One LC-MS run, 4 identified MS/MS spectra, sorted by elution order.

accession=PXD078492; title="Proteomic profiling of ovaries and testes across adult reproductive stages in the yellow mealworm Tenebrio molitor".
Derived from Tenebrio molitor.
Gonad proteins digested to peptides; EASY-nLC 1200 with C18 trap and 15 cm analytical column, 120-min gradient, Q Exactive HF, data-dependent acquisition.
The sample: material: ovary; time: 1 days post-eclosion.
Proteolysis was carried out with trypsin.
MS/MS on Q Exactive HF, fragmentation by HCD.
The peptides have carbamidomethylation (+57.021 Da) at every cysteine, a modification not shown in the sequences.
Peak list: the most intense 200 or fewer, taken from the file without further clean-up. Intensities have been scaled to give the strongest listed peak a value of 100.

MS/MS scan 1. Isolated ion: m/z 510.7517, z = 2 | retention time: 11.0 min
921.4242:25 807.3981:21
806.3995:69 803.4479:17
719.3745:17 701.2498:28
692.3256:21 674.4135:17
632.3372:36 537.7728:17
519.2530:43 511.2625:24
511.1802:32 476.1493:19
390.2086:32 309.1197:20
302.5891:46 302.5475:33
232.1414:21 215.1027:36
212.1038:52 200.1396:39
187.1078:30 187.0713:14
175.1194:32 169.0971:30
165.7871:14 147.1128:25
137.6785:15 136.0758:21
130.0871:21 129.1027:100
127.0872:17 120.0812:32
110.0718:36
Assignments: [(175.1194, "y1"), (390.2086, "y3"), (519.2530, "y4"), (632.3372, "y5"), (719.3745, "y6"), (806.3995, "y7"), (921.4242, "y8"), (215.1027, "b2"), (187.1078, "a2"), (807.3981, "y7 13C")]
Plausible peptides:
1. VDSSIESQR (0.99)
Mods: none | Formula: C40H69N13O18 | Share of listed intensity explained: 32%

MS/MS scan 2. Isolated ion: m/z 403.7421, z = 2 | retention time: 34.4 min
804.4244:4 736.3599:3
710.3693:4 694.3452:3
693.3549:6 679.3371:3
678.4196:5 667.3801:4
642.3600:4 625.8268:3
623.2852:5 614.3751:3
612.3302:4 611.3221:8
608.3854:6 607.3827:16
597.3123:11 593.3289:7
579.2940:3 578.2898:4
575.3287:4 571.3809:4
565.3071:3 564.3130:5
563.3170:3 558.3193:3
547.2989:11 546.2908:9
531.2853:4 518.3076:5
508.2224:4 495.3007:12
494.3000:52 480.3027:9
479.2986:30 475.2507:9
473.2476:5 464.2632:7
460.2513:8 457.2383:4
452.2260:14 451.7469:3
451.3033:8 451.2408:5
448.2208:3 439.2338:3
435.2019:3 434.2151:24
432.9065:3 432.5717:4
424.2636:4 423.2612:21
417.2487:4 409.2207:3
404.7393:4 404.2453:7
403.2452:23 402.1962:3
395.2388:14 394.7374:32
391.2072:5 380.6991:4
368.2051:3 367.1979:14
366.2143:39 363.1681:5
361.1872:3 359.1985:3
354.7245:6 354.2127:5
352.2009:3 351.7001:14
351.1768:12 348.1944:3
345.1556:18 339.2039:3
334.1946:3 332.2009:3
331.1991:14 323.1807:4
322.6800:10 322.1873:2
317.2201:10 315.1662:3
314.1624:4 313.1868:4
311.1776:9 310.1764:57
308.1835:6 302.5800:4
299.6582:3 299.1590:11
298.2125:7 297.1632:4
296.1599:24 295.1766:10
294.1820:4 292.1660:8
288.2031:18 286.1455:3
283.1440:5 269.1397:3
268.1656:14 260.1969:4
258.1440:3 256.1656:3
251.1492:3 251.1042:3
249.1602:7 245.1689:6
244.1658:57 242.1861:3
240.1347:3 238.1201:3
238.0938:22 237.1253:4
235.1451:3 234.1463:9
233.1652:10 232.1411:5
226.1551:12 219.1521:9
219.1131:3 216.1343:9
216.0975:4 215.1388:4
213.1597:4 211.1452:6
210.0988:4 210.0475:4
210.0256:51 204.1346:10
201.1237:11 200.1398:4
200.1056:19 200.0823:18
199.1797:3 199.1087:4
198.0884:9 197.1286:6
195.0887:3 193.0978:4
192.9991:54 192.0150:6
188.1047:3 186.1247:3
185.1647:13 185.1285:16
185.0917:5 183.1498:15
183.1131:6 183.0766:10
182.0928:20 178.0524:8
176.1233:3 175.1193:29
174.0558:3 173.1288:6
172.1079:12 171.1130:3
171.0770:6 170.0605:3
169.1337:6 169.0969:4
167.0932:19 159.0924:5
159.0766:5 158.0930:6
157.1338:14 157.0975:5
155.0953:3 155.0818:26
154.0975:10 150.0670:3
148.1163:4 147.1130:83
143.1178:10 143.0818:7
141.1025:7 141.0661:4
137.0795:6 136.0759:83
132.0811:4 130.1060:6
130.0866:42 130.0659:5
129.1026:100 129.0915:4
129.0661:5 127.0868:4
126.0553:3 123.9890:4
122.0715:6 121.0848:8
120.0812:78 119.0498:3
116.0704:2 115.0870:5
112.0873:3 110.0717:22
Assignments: [(147.1130, "y1"), (310.1764, "y2"), (423.2612, "y3"), (494.3000, "y4"), (607.3827, "y5"), (678.4196, "y6"), (200.1056, "b2"), (313.1868, "b3"), (129.1026, "y1-H2O"), (130.0866, "y1-NH3"), (292.1660, "y2-H2O"), (331.1991, "y6-NH3^2"), (182.0928, "b2-H2O"), (183.0766, "b2-NH3"), (295.1766, "b3-H2O"), (296.1599, "b3-NH3"), (366.2143, "b4-H2O"), (367.1979, "b4-NH3"), (479.2986, "b5-H2O"), (642.3600, "b6-H2O"), (172.1079, "a2"), (394.7374, "precursor-H2O^2"), (256.1656, "AIA internal"), (298.2125, "IAL internal"), (348.1944, "ALY internal"), (136.0759, "imm(Y)"), (130.1060, "y1-H2O 13C"), (137.0795, "imm(Y) 13C"), (148.1163, "y1 13C"), (297.1632, "b3-NH3 13C"), (311.1776, "y2 13C"), (368.2051, "b4-NH3 13C"), (395.2388, "precursor-H2O^2 13C"), (424.2636, "y3 13C"), (480.3027, "b5-H2O 13C"), (495.3007, "y4 13C"), (608.3854, "y5 13C")]
Plausible peptides:
1. QAIALYK (0.99)
Mods: none | Formula: C38H63N9O10 | Share of listed intensity explained: 39% | Taxon: Tenebrio molitor

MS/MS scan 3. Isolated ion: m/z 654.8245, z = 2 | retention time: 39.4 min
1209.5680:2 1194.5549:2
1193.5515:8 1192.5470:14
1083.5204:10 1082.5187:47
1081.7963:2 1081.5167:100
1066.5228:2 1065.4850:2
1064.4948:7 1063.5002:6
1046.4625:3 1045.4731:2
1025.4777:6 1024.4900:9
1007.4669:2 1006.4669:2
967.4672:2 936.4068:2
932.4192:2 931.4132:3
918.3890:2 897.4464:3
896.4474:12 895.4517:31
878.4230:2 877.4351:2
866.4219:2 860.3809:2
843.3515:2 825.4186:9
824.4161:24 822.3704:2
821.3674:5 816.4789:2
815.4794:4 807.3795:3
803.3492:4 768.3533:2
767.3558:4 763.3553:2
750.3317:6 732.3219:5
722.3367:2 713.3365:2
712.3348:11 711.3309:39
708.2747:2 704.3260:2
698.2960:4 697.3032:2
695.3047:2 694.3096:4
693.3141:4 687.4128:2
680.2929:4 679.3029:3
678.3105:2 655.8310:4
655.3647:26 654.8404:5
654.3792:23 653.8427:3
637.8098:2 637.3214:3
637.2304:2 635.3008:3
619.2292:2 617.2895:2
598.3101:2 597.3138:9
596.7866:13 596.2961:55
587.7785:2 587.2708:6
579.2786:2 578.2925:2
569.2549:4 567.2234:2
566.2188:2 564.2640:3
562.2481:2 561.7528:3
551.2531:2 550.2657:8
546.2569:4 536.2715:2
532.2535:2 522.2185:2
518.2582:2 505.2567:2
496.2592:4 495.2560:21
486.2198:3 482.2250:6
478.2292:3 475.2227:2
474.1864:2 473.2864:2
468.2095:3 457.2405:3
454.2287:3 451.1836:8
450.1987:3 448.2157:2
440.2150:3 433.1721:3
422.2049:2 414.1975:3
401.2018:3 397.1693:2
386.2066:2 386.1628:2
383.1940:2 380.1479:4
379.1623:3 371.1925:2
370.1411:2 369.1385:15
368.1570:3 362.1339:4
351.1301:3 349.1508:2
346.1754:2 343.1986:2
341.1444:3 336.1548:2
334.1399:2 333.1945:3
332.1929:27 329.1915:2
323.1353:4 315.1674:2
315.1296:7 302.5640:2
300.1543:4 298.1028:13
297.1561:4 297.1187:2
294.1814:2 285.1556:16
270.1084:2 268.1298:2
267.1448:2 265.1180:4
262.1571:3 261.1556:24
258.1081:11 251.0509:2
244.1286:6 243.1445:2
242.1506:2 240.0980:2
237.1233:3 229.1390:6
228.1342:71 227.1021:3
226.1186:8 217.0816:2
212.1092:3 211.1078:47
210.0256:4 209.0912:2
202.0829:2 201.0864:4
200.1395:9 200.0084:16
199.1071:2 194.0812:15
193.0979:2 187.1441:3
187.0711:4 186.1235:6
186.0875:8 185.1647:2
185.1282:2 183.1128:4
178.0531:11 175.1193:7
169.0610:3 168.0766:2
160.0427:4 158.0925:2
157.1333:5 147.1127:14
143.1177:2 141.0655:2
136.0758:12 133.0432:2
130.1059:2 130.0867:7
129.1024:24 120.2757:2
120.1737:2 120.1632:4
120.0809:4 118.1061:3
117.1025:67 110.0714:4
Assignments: [(147.1127, "y1"), (261.1556, "y2"), (332.1929, "y3"), (495.2560, "y4"), (711.3309, "y6"), (824.4161, "y7"), (895.4517, "y8"), (1024.4900, "y9"), (1081.5167, "y10"), (1209.5680, "y11"), (228.1342, "b2"), (285.1556, "b3"), (414.1975, "b4"), (129.1024, "y1-H2O"), (130.0867, "y1-NH3"), (243.1445, "y2-H2O"), (244.1286, "y2-NH3"), (315.1674, "y3-NH3"), (478.2292, "y4-NH3"), (578.2925, "y5-H2O"), (579.2786, "y5-NH3"), (693.3141, "y6-H2O"), (694.3096, "y6-NH3"), (877.4351, "y8-H2O"), (878.4230, "y8-NH3"), (1063.5002, "y10-H2O"), (1064.4948, "y10-NH3"), (532.2535, "y10-H2O^2"), (1192.5470, "y11-NH3"), (211.1078, "b2-NH3"), (267.1448, "b3-H2O"), (268.1298, "b3-NH3"), (397.1693, "b4-NH3"), (468.2095, "b5-NH3"), (200.1395, "a2"), (157.1333, "AL-CO internal"), (158.0925, "QG-CO internal"), (169.0610, "GE-H2O internal"), (185.1282, "AL internal"), (186.0875, "QG internal"), (187.0711, "GE internal"), (201.0864, "EA internal"), (217.0816, "DT internal"), (237.1233, "TY-CO internal"), (240.0980, "GEA-H2O internal"), (258.1081, "GEA internal"), (265.1180, "TY internal"), (297.1187, "QGE-H2O internal"), (300.1543, "ALD internal"), (315.1296, "QGE internal"), (336.1548, "TYA internal"), (349.1508, "YAN internal"), (362.1339, "DTY-H2O internal"), (371.1925, "GEAL internal"), (380.1479, "DTY internal"), (401.2018, "ALDT internal"), (450.1987, "TYAN internal"), (451.1836, "DTYA internal"), (136.0758, "imm(Y)"), (130.1059, "y1-H2O 13C"), (212.1092, "b2-NH3 13C"), (229.1390, "b2 13C"), (262.1571, "y2 13C"), (333.1945, "y3 13C"), (496.2592, "y4 13C"), (712.3348, "y6 13C"), (713.3365, "y6 13C2"), (825.4186, "y7 13C"), (896.4474, "y8 13C"), (897.4464, "y8 13C2"), (1082.5187, "y10 13C"), (1083.5204, "y10 13C2"), (1193.5515, "y11-NH3 13C"), (1194.5549, "y11-NH3 13C2")]
Plausible peptides:
1. VQGEALDTYANK (0.99)
Mods: none | Formula: C56H89N15O21 | Share of listed intensity explained: 57% | Taxon: Tenebrio molitor

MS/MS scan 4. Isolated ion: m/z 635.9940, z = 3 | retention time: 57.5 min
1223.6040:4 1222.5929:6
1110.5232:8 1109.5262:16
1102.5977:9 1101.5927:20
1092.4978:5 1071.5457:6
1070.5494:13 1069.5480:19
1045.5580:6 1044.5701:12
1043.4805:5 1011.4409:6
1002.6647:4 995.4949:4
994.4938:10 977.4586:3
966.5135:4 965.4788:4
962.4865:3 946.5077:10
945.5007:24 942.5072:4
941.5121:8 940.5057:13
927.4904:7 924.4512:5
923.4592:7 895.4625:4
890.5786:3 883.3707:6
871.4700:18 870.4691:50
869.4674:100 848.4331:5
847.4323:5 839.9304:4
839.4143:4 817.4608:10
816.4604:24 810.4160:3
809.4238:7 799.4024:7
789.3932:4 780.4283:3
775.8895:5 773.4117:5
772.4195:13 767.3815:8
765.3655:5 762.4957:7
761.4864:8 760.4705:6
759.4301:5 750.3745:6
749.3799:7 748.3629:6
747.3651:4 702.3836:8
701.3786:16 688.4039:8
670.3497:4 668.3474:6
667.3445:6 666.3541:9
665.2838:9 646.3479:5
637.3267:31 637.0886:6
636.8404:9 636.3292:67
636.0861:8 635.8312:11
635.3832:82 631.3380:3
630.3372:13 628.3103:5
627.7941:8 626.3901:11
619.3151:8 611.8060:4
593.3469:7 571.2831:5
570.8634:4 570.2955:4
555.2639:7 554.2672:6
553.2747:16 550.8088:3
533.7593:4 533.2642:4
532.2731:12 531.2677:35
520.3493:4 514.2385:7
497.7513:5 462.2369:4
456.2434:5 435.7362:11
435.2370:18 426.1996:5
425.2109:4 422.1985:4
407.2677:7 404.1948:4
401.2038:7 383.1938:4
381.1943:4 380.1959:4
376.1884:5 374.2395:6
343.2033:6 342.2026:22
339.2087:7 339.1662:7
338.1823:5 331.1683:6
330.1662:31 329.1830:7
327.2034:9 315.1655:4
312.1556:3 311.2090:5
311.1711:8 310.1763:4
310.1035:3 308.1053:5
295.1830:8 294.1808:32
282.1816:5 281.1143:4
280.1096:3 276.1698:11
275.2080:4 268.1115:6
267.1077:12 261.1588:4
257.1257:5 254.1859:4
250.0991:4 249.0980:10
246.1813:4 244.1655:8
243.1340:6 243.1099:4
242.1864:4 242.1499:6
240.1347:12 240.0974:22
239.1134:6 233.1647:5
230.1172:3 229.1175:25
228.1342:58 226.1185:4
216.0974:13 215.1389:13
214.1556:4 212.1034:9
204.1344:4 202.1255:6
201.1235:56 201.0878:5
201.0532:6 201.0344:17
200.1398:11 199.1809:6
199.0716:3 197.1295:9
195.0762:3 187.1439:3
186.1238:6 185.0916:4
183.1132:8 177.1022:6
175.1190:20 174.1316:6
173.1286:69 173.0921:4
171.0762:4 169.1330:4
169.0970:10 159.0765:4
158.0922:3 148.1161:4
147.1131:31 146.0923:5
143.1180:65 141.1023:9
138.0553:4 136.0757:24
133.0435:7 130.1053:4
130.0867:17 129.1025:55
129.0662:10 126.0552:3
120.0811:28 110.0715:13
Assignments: [(147.1131, "y1"), (275.2080, "y2"), (646.3479, "y5"), (809.4238, "y6"), (923.4592, "y7"), (462.2369, "y7^2"), (994.4938, "y8"), (497.7513, "y8^2"), (1109.5262, "y9"), (555.2639, "y9^2"), (1222.5929, "y10"), (611.8060, "y10^2"), (775.8895, "y13^2"), (257.1257, "b2"), (571.2831, "b5"), (129.1025, "y1-H2O"), (130.0867, "y1-NH3"), (315.1655, "y5-NH3^2"), (977.4586, "y8-NH3"), (1092.4978, "y9-NH3"), (767.3815, "y13-NH3^2"), (239.1134, "b2-H2O"), (240.0974, "b2-NH3"), (338.1823, "b3-H2O"), (339.1662, "b3-NH3"), (425.2109, "b4-H2O"), (426.1996, "b4-NH3"), (553.2747, "b5-H2O"), (554.2672, "b5-NH3"), (666.3541, "b6-H2O"), (667.3445, "b6-NH3"), (780.4283, "b7-NH3"), (895.4625, "b8-NH3"), (136.0757, "imm(Y)"), (130.1053, "y1-H2O 13C"), (148.1161, "y1 13C"), (995.4949, "y8 13C"), (1110.5232, "y9 13C"), (1223.6040, "y10 13C")]
Plausible peptides:
1. QQVSQLLDANYDQQKK (0.99)
Mods: none | Formula: C81H132N24O29 | Share of listed intensity explained: 17%